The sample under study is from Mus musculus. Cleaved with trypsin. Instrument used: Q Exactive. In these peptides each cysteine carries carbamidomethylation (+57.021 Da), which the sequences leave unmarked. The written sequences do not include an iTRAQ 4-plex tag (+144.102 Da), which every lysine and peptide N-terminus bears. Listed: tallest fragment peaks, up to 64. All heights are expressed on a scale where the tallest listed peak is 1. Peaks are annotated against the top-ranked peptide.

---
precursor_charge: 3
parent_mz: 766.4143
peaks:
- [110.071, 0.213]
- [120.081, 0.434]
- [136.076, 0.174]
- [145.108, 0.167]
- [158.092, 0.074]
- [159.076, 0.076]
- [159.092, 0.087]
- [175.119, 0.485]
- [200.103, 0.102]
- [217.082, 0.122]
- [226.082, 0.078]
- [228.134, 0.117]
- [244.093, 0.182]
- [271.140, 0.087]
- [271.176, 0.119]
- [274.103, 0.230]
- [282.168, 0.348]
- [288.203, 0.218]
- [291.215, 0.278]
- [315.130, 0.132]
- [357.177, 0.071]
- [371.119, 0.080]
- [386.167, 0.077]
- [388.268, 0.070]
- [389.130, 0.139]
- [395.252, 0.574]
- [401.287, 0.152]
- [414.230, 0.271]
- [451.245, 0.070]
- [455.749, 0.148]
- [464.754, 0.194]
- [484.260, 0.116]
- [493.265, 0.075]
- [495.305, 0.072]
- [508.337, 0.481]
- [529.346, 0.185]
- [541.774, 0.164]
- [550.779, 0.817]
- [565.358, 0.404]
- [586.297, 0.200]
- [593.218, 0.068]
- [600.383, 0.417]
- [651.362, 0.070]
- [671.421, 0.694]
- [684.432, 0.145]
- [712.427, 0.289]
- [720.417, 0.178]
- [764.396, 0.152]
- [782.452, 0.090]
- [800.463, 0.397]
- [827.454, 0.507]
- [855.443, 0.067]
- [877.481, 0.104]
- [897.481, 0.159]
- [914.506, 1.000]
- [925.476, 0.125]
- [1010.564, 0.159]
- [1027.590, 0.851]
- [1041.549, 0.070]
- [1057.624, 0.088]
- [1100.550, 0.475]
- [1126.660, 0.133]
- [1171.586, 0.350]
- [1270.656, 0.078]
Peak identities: y8 (914.506); y9 (1027.590); b9²⁺ (550.779); y6 (671.421); b2 (395.252); b6 (827.454); y1 (175.119); b3 (508.337); b9 (1100.550); imm. F (120.081); y5 (600.383); b4 (565.358); y7 (800.463); b10 (1171.586); b1 (282.168); b5 (712.427); b6²⁺ (414.230); int DTG (274.103); y2 (288.203); imm. H (110.071); b10²⁺ (586.297); b7²⁺ (464.754); y4 (529.346); int NE (244.093); whole tag (145.108); b9-H2O²⁺ (541.774); y9-NH3 (1010.564); y8-NH3 (897.481); y3 (401.287); b7-H2O²⁺ (455.749); a5 (684.432); int DTGD (389.130); y10 (1126.660); int NEA (315.130); int DT (217.082); y2-NH3 (271.176); int LN (228.134); b8-H2O²⁺ (484.260); int AQ (200.103); y7-H2O (782.452); int AAQ (271.140); int NE-H2O (226.082); b11 (1270.656); int NEAA (386.167); int TG (159.076); b8²⁺ (493.265); y1-NH3 (158.092); int LNE (357.177)
Top hit: HILGFDTGDAVLNEAAQILR
Est. probability: 0.99
Modified residues: only the fixed ones | Formula: C99[13C]3H165N28[15N]O31 | Error: -3.8 ppm | Intensity explained: 88% | Residues whose order the peaks leave open: none